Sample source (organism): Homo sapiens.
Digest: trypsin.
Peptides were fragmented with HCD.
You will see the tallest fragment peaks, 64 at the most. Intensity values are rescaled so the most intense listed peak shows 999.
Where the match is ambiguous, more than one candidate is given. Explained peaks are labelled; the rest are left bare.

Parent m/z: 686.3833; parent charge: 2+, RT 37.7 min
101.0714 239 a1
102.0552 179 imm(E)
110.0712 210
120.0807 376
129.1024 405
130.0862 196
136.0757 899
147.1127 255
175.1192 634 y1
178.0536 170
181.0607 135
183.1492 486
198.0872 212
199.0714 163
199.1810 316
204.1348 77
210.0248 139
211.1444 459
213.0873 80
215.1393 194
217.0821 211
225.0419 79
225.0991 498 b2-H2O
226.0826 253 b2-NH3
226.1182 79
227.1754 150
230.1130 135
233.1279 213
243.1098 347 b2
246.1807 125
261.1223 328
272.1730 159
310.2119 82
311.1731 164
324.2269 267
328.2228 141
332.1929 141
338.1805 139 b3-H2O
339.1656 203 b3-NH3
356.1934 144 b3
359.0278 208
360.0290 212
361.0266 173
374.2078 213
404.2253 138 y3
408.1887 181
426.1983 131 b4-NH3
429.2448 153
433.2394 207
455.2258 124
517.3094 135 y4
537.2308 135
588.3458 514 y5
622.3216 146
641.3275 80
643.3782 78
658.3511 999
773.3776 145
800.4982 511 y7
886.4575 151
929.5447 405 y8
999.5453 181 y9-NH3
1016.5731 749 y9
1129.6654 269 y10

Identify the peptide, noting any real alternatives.
QNLSEIVALQTR
Confidence: 0.99
Apparently also in the isolation window: YPLLIDPQTQGK/2 at m/z 686.88, with 147.1127 is y1; 204.1348 is y2; 261.1223 is b2; 332.1929 is y3; 374.2078 is b3; 433.2394 is y4; 658.3511 is y6; 773.3776 is y7; 886.4575 is y8